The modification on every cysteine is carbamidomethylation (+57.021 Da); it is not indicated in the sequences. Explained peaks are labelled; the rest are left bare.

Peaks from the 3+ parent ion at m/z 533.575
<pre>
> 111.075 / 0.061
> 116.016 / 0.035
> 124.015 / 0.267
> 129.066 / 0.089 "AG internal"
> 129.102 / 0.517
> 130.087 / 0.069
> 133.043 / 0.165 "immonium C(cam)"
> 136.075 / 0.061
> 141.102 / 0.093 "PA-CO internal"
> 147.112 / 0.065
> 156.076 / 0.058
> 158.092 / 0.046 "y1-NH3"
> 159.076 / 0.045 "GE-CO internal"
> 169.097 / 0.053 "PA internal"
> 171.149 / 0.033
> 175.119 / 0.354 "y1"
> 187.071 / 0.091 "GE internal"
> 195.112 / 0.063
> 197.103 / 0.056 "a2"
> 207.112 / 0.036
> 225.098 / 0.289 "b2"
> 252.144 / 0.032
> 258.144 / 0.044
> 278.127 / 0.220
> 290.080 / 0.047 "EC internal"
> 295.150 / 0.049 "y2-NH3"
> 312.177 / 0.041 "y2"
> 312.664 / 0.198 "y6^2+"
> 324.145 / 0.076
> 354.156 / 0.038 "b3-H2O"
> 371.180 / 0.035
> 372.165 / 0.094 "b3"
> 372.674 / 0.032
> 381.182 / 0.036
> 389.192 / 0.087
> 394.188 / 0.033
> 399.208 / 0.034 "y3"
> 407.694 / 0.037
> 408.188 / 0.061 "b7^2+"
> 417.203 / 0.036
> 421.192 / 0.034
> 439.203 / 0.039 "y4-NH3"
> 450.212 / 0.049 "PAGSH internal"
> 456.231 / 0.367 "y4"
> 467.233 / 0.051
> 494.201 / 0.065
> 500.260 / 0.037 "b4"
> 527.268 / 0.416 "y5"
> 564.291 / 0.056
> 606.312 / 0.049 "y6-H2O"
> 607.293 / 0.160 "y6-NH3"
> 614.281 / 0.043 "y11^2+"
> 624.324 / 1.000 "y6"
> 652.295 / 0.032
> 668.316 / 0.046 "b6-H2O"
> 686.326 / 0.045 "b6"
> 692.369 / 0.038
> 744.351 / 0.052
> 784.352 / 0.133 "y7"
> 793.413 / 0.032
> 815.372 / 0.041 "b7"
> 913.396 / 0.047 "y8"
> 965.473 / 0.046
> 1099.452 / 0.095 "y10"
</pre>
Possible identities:
1) HSFKGEECPAGSHR | secure, 99%
Mods: only the fixed ones | Theoretical neutral mass: 1597.7056 Da | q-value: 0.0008 | From protein: Tumor necrosis factor receptor superfamily member 10C (TNFRSF10C, O14798) | Location: 46-59 | Species: Homo sapiens

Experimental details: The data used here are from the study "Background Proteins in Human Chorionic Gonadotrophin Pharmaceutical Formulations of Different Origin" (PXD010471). Organism(s): Homo sapiens. The study surveys proteins other than human chorionic gonadotrophin in commercial hCG pharmaceutical formulations. Several batches of urine-derived products and one recombinant product were digested and analysed by shotgun proteomics to identify contaminating urinary proteins. enzyme=trypsin. Fragmentation by HCD; spectra measured on Q Exactive.